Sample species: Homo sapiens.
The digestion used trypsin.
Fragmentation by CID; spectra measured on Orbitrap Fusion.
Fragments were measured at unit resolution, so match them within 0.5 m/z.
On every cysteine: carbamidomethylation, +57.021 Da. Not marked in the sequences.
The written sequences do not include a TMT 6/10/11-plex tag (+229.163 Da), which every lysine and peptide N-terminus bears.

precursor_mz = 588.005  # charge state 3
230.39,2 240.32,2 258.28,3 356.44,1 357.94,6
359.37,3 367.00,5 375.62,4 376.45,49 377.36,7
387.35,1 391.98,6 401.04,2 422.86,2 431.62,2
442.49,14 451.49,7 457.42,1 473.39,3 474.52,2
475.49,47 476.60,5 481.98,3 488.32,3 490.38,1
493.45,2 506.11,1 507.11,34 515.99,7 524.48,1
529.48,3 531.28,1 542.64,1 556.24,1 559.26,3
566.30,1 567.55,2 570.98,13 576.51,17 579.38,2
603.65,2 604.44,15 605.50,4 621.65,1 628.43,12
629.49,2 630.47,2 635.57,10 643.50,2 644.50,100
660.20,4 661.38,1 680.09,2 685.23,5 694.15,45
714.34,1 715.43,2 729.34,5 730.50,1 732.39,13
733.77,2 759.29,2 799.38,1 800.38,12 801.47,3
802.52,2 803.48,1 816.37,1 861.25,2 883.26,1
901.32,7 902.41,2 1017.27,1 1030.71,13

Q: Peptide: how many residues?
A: It contains 12 residues.

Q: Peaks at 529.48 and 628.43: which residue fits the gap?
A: Measured gap 98.95 versus residue mass 99.07: a match to valine (V).

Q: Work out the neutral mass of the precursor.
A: Applying (m/z − 1.00728) × 3 yields 1760.993 Da.

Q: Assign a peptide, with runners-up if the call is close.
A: EGIVTATEQEVK (99%)

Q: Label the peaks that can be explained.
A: 644.50 = b10^2; 376.45 = y1; 475.49 = y2; 694.15 = b11^2; 507.11 = b8-H2O^2; 604.44 = y3; 442.49 = b7-H2O^2; 732.39 = y4; 1030.71 = b8; 570.98 = b9-H2O^2; 800.38 = b6; 628.43 = b4; 635.57 = b10-H2O^2; 451.49 = b7^2; 377.36 = y1+i; 515.99 = b8^2; 729.34 = b5; 476.60 = y2+i; 367.00 = y4^2; 605.50 = y3+i; 529.48 = b3; 481.98 = y6^2; 801.47 = b6+i; 629.49 = b4+i; 730.50 = b5+i

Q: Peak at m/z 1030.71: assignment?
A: m/z: 1030.71 | Ion: b8 | Description: the first 8 residues (EGIVTATE), charge 1+

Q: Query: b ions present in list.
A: b3, b4, b5, b6, b7, b8, b10 and b11.

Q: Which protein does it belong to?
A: Heat shock protein 75 kDa, mitochondrial (TRAP1, Q12931), residues 450 to 461.